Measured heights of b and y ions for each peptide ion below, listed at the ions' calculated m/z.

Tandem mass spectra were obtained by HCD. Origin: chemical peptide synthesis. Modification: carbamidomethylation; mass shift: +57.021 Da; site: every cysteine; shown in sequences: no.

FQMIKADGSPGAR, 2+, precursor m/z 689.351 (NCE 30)
175.119   57 y1
276.134   999 b2
400.230   114 y4
407.175   599 b3
429.725   143 y9 2+
486.267   86 y10 2+
520.259   86 b4
544.284   371 y6
551.787   285 y11 2+
615.817   114 y12 2+
659.311   285 y7
719.391   57 b6
730.348   714 y8
834.418   57 b7
858.443   742 y9
971.527   314 y10
1102.567   342 y11

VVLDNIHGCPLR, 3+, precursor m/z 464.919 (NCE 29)
175.119   50 y1
199.144   170 b2
370.187   140 y6 2+
385.256   50 y3
426.729   30 y7 2+
483.751   120 y8 2+
541.264   260 y9 2+
545.286   30 y4
597.806   999 y10 2+
602.308   310 y5
647.340   240 y11 2+
739.367   350 y6
852.451   40 y7
966.494   10 y8
1081.521   30 y9

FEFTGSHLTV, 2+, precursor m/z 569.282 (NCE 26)
118.086   30 y1
219.134   90 y2
277.118   949 b2
403.677   30 b7 2+
424.187   80 b3
431.227   70 y8 2+
460.219   20 b8 2+
469.277   40 y4
510.743   70 b9 2+
525.234   40 b4
556.309   30 y5
613.330   210 y6
714.378   320 y7
806.347   30 b7
861.446   999 y8
919.431   60 b8
990.489   150 y9
1020.479   30 b9

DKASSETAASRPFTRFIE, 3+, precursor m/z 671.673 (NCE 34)
148.060   100 y1
244.129   140 b2
245.119   30 b5 2+
261.145   30 y2
315.166   120 b3
402.198   20 b4
612.330   20 y10 2+
647.849   40 y11 2+
698.373   140 y12 2+
762.894   80 y13 2+
790.358   20 b8
806.410   210 y14 2+
812.430   20 y6
849.926   709 y15 2+
861.395   20 b9
876.937   70 b16 2+
885.444   999 y16 2+
909.483   90 y7

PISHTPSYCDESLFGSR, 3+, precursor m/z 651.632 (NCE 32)
175.119   120 y1
211.144   80 b2
233.624   10 y4 2+
262.151   50 y2
268.645   20 b5 2+
298.176   20 b3
319.172   470 y3
360.687   150 b7 2+
435.235   120 b4
442.219   20 b8 2+
466.241   999 y4
522.234   30 b9 2+
536.283   350 b5
579.325   460 y5
579.748   190 b10 2+
644.269   70 b11 2+
666.357   989 y6
687.785   20 b12 2+
709.306   80 y12 2+
720.367   170 b7
795.400   490 y7
883.431   190 b8
910.427   739 y8
1043.462   80 b9
1070.457   380 y9
1158.488   130 b10
1233.521   90 y10
1287.531   40 b11
1320.552   70 y11
1374.563   40 b12
1417.605   150 y12

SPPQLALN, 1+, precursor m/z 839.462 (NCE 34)
185.092   330 b2
246.145   30 y2
282.145   120 b3
410.203   440 b4
430.266   70 y4
523.287   769 b5
594.325   999 b6
655.377   290 y6
707.409   669 b7
752.430   410 y7

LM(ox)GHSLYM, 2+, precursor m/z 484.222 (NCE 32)
150.058   999 y1
261.127   60 b2
271.623   90 b5 2+
313.122   509 y2
328.165   100 b6 2+
455.207   160 b4
542.239   559 b5
655.323   589 b6
707.318   40 y6
818.387   160 b7
854.354   80 y7

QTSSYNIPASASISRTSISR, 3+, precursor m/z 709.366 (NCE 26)
230.114   80 b2
582.820   10 y11 2+
618.339   30 y12 2+
666.865   999 y13 2+
723.407   180 y14 2+
780.429   370 y15 2+
861.960   140 y16 2+
905.476   110 y17 2+
948.992   340 y18 2+
999.516   50 y19 2+

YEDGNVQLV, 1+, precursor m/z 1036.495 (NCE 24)
118.086   20 y1
293.113   40 b2
359.229   220 y3
408.140   40 b3
458.297   50 y4
579.205   220 b5
629.362   30 y6
678.273   999 b6
744.389   150 y7
806.332   719 b7
919.416   919 b8

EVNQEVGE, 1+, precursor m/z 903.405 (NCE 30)
205.082   110 y2
229.118   260 b2
343.161   240 b3
471.220   679 b4
600.262   999 b5
699.331   90 b6

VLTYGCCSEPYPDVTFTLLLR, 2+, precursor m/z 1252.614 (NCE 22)
175.119   80 y1
288.203   60 y2
314.207   20 b3
401.287   90 y3
514.371   30 y4
534.292   20 b5
615.419   70 y5
694.323   60 b6
762.487   60 y6
854.354   20 b7
863.535   140 y7
941.386   70 b8
962.603   30 y8
985.971   60 y16 2+
1014.482   170 y17 2+
1070.428   569 b9
1096.014   270 y18 2+
1146.537   400 y19 2+
1167.481   20 b10
1174.683   440 y10
1330.544   270 b11
1337.746   30 y11
1434.799   999 y12
1563.842   100 y13
1641.692   70 b14
1650.874   100 y14
1742.740   30 b15
1810.904   70 y15
1889.808   30 b16

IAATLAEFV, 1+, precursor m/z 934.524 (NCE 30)
185.128   404 b2
256.166   274 b3
265.155   250 y2
357.213   999 b4
470.297   190 b5
541.334   178 b6
670.377   178 b7